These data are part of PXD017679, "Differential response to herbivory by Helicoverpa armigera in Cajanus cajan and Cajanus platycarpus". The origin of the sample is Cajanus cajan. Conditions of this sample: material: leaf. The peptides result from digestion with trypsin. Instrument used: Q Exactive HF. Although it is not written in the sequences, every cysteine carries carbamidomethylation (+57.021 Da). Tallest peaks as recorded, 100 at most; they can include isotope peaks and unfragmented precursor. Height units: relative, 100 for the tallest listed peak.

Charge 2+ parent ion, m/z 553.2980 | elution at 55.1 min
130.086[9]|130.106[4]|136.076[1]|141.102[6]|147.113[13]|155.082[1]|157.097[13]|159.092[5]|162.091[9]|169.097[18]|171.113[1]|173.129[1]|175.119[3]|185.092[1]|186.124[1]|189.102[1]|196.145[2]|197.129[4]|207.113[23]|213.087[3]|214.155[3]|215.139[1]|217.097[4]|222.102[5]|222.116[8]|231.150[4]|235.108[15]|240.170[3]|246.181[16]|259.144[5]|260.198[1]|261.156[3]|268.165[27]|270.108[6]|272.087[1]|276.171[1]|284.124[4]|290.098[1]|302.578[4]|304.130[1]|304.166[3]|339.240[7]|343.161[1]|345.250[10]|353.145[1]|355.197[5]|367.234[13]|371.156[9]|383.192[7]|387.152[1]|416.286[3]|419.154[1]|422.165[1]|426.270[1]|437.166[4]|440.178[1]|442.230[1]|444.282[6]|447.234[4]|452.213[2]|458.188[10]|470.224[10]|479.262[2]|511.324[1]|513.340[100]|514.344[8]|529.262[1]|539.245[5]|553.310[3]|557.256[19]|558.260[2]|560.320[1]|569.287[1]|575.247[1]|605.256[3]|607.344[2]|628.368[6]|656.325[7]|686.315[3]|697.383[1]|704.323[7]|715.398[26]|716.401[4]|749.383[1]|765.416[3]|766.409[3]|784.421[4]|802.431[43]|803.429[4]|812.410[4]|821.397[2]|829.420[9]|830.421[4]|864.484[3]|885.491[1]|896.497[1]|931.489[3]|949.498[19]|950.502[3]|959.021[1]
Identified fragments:
147.113	y1
246.181	y2
345.250	y3
416.286	y4
513.340	y5
628.368	y6
715.398	y7
802.431	y8
949.498	y9
157.097	b2
304.166	b3
130.086	y1-NH3
697.383	y7-H2O
784.421	y8-H2O
931.489	y9-H2O
575.247	b6-H2O
276.171	a3
141.102	int(PA-CO)
169.097	int(PA)
171.113	int(AV)
185.092	int(DP-CO)
207.113	int(FS-CO)
213.087	int(DP)
217.097	int(FS-H2O)
235.108	int(FS)
268.165	int(PAV)
272.087	int(SSD-H2O)
284.124	int(DPA)
290.098	int(SSD)
367.234	int(PAVV)
371.156	int(SDPA)
383.192	int(DPAV)
387.152	int(SSDP)
437.166	int(FSSD)
514.344	y5 M+1
716.401	y7 M+1
803.429	y8 M+1
950.502	y9 M+1
Best hit: GVFSSDPAVVK
Estimated confidence: 99%
PTMs: none
Theoretical neutral mass: 1104.5815 Da
Precursor error: -0.1 ppm
Explained intensity: 66%
Bonds covered: 9 of 10
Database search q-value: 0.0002
Protein match: Translocon-associated protein subunit beta (KK1_018155, A0A151T973)
Species: Cajanus cajan
Precursor neutral mass: 1104.581 Da
Order not shown by the fragments: G1-V2
Likely co-fragmented peptide: QIVSAYPSIK (2+, m/z 553.32): y2 260.198, y4 444.282, y5 607.344, y7 765.416, y8 864.484